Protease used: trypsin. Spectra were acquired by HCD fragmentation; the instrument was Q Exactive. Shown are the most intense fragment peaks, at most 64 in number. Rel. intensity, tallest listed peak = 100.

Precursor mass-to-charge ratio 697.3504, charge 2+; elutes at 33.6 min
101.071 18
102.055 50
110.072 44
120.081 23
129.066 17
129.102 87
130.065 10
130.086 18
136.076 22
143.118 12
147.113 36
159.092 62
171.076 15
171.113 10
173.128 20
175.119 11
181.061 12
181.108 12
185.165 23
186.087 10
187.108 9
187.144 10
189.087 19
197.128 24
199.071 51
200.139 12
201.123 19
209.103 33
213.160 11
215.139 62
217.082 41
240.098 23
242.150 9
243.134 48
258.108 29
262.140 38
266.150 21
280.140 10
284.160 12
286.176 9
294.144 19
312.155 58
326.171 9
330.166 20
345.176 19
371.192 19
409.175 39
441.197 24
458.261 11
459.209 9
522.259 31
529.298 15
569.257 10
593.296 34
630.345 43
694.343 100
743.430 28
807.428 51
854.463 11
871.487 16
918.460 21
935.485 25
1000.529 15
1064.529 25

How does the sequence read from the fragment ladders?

For the precursor at m/z 697.3504 in charge state 2+, the neutral mass is 1392.686 Da.

y series from the C-terminal end, starting value H2O + H+ (19.018):
y1 147.113: +128.095 = K
y2 262.140: +115.027 = D
y3 409.175: +147.035 = M(+15.99)
y4 522.259: +113.084 = L/I
y5 593.296: +71.037 = A
y6 694.343: +101.047 = T
y7 807.428: +113.085 = L/I
y8 935.485: +128.057 = Q
y9 1064.529: +129.044 = E
Last y ion to whole peptide (MH+): 329.16 = a gap, left open

b series read N-terminus first; origin at a proton (1.007):
b2 217.082: +216.075 = a gap that may be D + T, or E + S (this step gives no order)
b3 330.166: +113.084 = L/I
b4 459.209: +129.043 = E

So far the sequence reads [216.075]LEQLTALM[Oxidation]DK, with masses in place of the unread parts. Mass does not tell L from I, so L stands for either.

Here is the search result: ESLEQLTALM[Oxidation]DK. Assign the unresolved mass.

ES accounts for the 216.075 gap (calc. 216.075).
Peptide mass: 1392.681 Da (calculated).

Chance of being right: 99%
Peak labels: {"y1": 147.113, "y2": 262.140, "y3": 409.175, "y4": 522.259, "y5": 593.296, "y6": 694.343, "y7": 807.428, "y8": 935.485, "y9": 1064.529, "b2": 217.082, "b3": 330.166, "b4": 459.209, "y1-18": 129.102, "y1-17": 130.086, "y3-64": 345.176, "y4-64": 458.261, "y5-64": 529.298, "y6-64": 630.345, "y7-64": 743.430, "y8-64": 871.487, "y8-17": 918.460, "y9-64": 1000.529, "b2-18": 199.071, "b3-18": 312.155, "b4-18": 441.197, "b5-18": 569.257, "a1": 102.055, "a2": 189.087, "int SL-28": 173.128, "int LT-28": 187.144, "int LT-18": 197.128, "int SL": 201.123, "int LT": 215.139, "int EQ-18": 240.098, "int QL": 242.150, "int LE": 243.134, "int EQ": 258.108, "int LTA": 286.176, "int LEQ": 371.192, "immonium Q": 101.071}